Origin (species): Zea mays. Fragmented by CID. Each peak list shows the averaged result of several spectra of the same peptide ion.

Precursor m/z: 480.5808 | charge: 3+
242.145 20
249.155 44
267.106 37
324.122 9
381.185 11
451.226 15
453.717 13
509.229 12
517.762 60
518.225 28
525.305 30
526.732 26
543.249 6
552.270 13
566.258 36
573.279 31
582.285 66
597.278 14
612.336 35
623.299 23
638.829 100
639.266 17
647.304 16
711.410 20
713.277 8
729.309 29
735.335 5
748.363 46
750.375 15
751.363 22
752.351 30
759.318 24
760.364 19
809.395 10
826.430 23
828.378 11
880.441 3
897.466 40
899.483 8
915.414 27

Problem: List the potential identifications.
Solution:
* YLEHADVSHIQK (99%)

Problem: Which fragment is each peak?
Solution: 525.31 y4+ | 612.34 y5+ +S | 711.41 y6+ +V | 826.43 y7+ +D | 897.47 y8+ +A | 517.76 y9++ +H | 582.29 y10++ +E | 638.83 y11++ +L | 543.25 b4+ | 729.31 b6+ +AD | 828.38 b7+ +V | 915.41 b8+ +S | 526.73 b9++ +H | 647.30 b11++ +IQ | 809.40 y7-NH3+ | 880.44 y8-NH3+ | 573.28 y10-H2O++ | 249.16 a2+ | 242.15 int(IQ) | 267.11 int(EH) | 324.12 int(HAD) | 451.23 int(LEHA)

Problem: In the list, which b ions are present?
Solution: b4, b6, b7, b8, b9 and b11.

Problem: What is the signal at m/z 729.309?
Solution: Ion b6+ is the peak at m/z 729.309: the first 6 residues (YLEHAD), charge 1+.

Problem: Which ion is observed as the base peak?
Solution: For m/z 638.829, the assignment is y11++: the last 11 residues (LEHADVSHIQK), charge 2+.